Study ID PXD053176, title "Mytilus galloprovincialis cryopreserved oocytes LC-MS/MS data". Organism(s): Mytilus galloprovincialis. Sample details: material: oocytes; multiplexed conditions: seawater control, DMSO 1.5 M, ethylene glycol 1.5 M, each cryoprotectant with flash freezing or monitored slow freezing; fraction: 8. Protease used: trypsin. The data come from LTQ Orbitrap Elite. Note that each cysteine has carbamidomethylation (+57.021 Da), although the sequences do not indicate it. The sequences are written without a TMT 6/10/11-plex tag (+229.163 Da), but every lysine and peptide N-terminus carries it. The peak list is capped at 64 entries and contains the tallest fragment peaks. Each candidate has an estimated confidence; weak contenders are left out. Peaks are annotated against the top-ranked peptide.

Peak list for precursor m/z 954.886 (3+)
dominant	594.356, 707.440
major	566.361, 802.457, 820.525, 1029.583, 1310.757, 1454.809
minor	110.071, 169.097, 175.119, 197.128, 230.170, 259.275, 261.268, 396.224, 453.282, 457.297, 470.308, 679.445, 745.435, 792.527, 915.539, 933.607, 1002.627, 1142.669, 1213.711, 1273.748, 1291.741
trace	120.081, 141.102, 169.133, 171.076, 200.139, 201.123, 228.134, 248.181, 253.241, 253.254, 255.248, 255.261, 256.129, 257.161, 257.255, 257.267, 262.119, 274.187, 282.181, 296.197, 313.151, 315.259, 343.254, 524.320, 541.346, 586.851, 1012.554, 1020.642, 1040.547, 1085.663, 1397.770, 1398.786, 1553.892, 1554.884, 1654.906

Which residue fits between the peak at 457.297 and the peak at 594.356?
Taking the difference yields 137.059, in agreement with histidine (H), residue mass 137.059.

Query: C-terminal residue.
R = arginine.

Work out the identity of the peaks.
{"b3": 594.36, "b4": 707.44, "b5": 820.53, "y8": 802.46, "y13": 1310.76, "y10": 1029.58, "y15": 1454.81, "a3": 566.36, "b6": 933.61, "b2": 457.30, "int PA": 169.10, "a4": 679.45, "y1": 175.12, "y9": 915.54, "y4-NH3": 453.28, "y4": 470.31, "y11": 1142.67, "cleaved tag": 230.17, "imm H": 110.07, "b7-H2O": 1002.63, "y12": 1213.71, "int PAIN": 396.22, "y7": 745.44, "int PV": 197.13, "a5": 792.53, "y2-NH3": 257.16, "int PA-CO": 141.10, "int IN": 228.13, "b7": 1020.64, "int PAI": 282.18, "y5": 541.35, "y16 M+1": 1554.88, "int LS": 201.12, "b1": 343.25, "int IN-CO": 200.14, "int PV-CO": 169.13, "y16": 1553.89, "int SPA": 256.13, "a1": 315.26, "int PVV": 296.20, "imm F": 120.08, "int GSPA": 313.15, "int GGF": 262.12, "y5-NH3": 524.32, "y2": 274.19, "y10-NH3": 1012.55}

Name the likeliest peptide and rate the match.
INHIILSTSTVGSPAINIGGFAPVVR (near certain)